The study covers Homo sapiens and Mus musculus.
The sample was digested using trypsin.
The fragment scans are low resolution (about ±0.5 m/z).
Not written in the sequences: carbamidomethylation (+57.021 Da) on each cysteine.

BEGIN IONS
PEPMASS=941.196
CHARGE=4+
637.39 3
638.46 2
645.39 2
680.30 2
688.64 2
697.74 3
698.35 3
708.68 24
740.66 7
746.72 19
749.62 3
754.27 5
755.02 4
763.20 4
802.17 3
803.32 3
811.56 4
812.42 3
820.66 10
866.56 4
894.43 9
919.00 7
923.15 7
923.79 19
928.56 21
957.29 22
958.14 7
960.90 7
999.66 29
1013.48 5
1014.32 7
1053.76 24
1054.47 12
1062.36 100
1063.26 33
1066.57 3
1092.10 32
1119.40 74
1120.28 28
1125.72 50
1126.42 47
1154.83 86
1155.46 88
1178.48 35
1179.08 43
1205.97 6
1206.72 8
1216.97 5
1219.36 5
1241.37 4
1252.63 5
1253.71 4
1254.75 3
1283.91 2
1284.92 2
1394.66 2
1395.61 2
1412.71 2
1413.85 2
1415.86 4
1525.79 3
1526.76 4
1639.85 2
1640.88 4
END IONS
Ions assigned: 637.39 y(5), 866.56 y(7), 1066.57 y(9), 1252.63 y(11), 1415.86 y(12), 928.56 y(16)²⁺, 957.29 y(17)²⁺, 1013.48 y(18)²⁺, 1062.36 y(19)²⁺, 1119.40 y(20)²⁺, 746.72 y(20)³⁺, 1219.36 y(22)²⁺, 894.43 y(24)³⁺, 999.66 y(27)³⁺, 1092.10 y(29)³⁺, 1125.72 y(30)³⁺, 1154.83 y(31)³⁺, 1394.66 b(13)-NH3, 708.68 y(19)³⁺ or y(12)²⁺, 1053.76 y(28)³⁺ or y(19)-NH3²⁺, 1178.48 y(32)³⁺ or b(11)-H2O, 1253.71 y(11) 13C, 1395.61 b(13)-NH3 13C
Call: NNASTDYDLSDKSINPLGGFVHYGEVTNDFVMLK selected as M+1, very likely
Modifications: none; Chemical formula: C166H250N42O56S; Calculated monoisotopic mass: 3759.7727 Da; Share of listed intensity explained: 57%; Precursor neutral mass: 3760.755 Da (M+1 peak); Residues whose order the peaks leave open: N1-A3, D6-Y7, D8-S10, D11-K12, S13-I14, G19-H22, G24-E25, V26-T27, N28-D29, F30-K34